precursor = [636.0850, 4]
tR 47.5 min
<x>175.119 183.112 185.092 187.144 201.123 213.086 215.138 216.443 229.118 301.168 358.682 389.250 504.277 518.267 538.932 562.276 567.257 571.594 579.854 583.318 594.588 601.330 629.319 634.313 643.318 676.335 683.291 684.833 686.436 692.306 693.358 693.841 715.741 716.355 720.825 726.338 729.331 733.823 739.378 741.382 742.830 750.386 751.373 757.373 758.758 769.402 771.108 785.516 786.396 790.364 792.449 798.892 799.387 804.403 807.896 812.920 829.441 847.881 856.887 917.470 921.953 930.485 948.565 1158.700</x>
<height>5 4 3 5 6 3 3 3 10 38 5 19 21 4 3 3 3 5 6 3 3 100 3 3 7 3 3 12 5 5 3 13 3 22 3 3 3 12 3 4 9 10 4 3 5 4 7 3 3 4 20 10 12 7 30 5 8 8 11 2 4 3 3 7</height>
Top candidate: LPHAGEAQLSGTMAMTVVTKEKNK
Assignment confidence: very likely, 90%
PTMs: none; Formula: C108H185N31O35S2; Calculated mass: 2540.3091 Da; Precursor mass error: +0.7 ppm; Bond coverage: 6 of 23; Neutral mass: 2540.311 Da
Ions assigned: [(389.25, "y(3)"), (676.34, "b(7)"), (769.40, "y(14)(2+)"), (786.40, "b(8)-H2O"), (790.36, "b(16)-NH3(2+)"), (798.89, "b(16)(2+)"), (799.39, "b(16)(2+) M+1"), (804.40, "b(8)"), (812.92, "y(15)(2+)"), (917.47, "b(9)")]

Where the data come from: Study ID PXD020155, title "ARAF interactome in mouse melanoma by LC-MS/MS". The sample is from Mus musculus. Recorded for this sample: strain: NRAS-mutated mouse melanoma cells; material: cultured melanoma cells; medium: HAM F-12 with 10% fetal bovine serum; extract: anti-ARAF immunoprecipitation, on-bead tryptic digest. The proteins had been digested by trypsin. Fragmentation by HCD; spectra measured on Q Exactive HF-X.